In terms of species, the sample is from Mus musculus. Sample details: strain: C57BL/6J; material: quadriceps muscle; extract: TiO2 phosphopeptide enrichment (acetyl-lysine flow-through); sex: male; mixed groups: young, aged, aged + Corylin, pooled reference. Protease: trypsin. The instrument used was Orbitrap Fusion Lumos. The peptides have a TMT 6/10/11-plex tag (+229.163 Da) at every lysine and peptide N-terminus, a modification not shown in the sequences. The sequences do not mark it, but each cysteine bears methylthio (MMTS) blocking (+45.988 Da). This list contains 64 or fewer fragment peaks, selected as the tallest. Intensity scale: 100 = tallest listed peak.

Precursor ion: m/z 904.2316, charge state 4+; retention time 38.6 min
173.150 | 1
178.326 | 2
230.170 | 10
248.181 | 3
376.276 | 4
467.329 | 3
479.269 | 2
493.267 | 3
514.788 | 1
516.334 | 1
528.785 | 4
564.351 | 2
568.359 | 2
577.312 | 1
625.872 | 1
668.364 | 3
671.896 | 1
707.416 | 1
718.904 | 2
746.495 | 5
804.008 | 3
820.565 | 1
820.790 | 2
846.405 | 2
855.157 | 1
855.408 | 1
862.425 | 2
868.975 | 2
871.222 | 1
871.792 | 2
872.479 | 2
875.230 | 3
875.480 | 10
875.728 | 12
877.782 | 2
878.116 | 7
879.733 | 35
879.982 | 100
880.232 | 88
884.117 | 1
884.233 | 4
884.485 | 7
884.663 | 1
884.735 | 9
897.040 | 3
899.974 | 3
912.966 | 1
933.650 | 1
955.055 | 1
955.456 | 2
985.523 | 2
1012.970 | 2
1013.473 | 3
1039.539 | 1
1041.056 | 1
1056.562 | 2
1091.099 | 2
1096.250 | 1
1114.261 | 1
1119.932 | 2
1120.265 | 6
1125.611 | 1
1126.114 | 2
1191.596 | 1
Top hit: TARPNSEAPLS(ph)GSEDADDSNKLSKK - fairly high
Mods: phosphorylation on S11
Precursor error: +4.6 ppm
Cleavages seen: 10 of 24
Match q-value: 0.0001
Measured neutral mass: 3612.897 Da
Order not fixed by the main ion series: T1-E7, L10-S11, G12-D15, A16-D17, S19-K21, S23-K24
Labelled peaks:
mz,ion
230.170,intact tag
376.276,y1
467.329,y4++
493.267,b7++
528.785,b8++
577.312,b9++
668.364,b11-H3PO4++
746.495,y7++
804.008,y8++
820.565,y3
862.425,b15-H3PO4++
879.733,precursor-H3PO4++++
879.982,precursor-H3PO4++++ 13C
880.232,precursor-H3PO4++++ 13C2
897.040,y10++
899.974,precursor-NH3++++
933.650,y4
955.456,b17-H3PO4++
985.523,b7
1012.970,b18-H3PO4++
1013.473,b18-H3PO4++ 13C
1039.539,b8-NH3
1056.562,b8
1091.099,y14++
1125.611,y15-H3PO4++
1126.114,y15-H3PO4++ 13C